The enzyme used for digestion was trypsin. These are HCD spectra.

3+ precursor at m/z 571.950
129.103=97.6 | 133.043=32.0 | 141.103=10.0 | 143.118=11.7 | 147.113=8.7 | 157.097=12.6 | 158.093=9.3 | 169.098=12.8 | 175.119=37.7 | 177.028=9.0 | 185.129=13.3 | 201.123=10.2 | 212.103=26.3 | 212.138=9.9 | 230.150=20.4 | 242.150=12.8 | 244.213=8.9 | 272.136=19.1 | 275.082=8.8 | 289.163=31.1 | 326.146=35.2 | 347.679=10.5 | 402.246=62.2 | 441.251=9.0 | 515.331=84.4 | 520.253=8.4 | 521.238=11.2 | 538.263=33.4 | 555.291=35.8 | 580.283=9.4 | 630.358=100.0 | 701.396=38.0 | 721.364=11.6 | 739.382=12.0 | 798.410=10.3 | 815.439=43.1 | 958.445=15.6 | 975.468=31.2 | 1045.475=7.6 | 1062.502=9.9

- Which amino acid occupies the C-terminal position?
  R, arginine.

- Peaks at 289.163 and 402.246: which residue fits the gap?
  That is a gap of 113.083, so it matches leucine or isoleucine (L/I) (residue mass 113.084).

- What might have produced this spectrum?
  KTPNNPSC[+57.0215]NADLINR
Posterior probability: 0.99

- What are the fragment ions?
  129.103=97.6 [n/a] | 133.043=32.0 [immonium C(cam)] | 141.103=10.0 [n/a] | 143.118=11.7 [n/a] | 147.113=8.7 [n/a] | 157.097=12.6 [n/a] | 158.093=9.3 [y(1)-NH3] | 169.098=12.8 [n/a] | 175.119=37.7 [y(1)] | 177.028=9.0 [n/a] | 185.129=13.3 [n/a] | 201.123=10.2 [n/a] | 212.103=26.3 [internal PN] | 212.138=9.9 [b(2)-H2O] | 230.150=20.4 [b(2)] | 242.150=12.8 [n/a] | 244.213=8.9 [n/a] | 272.136=19.1 [y(2)-NH3] | 275.082=8.8 [internal C[+57.0215]N] | 289.163=31.1 [y(2)] | 326.146=35.2 [internal PNN] | 347.679=10.5 [n/a] | 402.246=62.2 [y(3)] | 441.251=9.0 [b(4)] | 515.331=84.4 [y(4)] | 520.253=8.4 [n/a] | 521.238=11.2 [n/a] | 538.263=33.4 [b(5)-NH3] | 555.291=35.8 [b(5)] | 580.283=9.4 [y(10)^2+] | 630.358=100.0 [y(5)] | 701.396=38.0 [y(6)] | 721.364=11.6 [b(7)-H2O] | 739.382=12.0 [n/a] | 798.410=10.3 [y(7)-NH3] | 815.439=43.1 [y(7)] | 958.445=15.6 [y(8)-NH3] | 975.468=31.2 [y(8)] | 1045.475=7.6 [y(9)-NH3] | 1062.502=9.9 [y(9)]